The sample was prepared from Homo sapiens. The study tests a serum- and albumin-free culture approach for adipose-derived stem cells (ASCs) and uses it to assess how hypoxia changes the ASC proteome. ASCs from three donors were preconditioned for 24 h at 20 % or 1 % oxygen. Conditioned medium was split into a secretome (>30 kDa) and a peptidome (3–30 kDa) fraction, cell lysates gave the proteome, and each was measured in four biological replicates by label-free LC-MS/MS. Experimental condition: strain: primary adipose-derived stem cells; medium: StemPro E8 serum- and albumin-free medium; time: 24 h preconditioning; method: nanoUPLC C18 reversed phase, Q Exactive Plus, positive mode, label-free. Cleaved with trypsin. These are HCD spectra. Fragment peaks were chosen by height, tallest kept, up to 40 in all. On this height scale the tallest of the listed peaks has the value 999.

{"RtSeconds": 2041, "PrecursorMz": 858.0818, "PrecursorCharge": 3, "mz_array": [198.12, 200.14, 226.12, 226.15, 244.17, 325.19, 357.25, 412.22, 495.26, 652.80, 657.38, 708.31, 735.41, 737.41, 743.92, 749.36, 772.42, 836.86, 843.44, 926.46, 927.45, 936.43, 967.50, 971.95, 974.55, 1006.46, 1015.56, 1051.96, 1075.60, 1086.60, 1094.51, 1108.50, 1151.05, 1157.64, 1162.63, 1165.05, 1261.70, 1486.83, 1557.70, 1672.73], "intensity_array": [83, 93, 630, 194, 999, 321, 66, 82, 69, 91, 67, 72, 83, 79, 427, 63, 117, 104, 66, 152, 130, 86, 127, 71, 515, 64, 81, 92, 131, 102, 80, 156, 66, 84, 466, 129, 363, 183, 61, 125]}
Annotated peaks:
226.15  y2-H2O
244.17  y2
357.25  y3
708.31  b11++
737.41  b6
836.86  b14++
936.43  b16++
967.50  b8
971.95  b17++
1015.56  y9
1051.96  b18++
1086.60  y10
1108.50  b19++
1157.64  y11
1165.05  b20++
1557.70  b13
1672.73  b14
Top hit: RYKAAFTEC[+57.0215]C[+57.0215]QAADKAAC[+57.0215]LLPK (90%)
Modified residues: carbamidomethylation on C9, carbamidomethylation on C10 and carbamidomethylation on C18
Monoisotopic mass: 2571.2396 Da
Precursor mass error: -6.2 ppm
Matched intensity: 38%
Backbone bonds with an ion: 11 of 21
Source protein: Albumin (ALB, P02768)
Protein positions: 184-205
Residues the ladder does not order: R1-F6, T7-E8, C9-Q11, K15-A16, P21-K22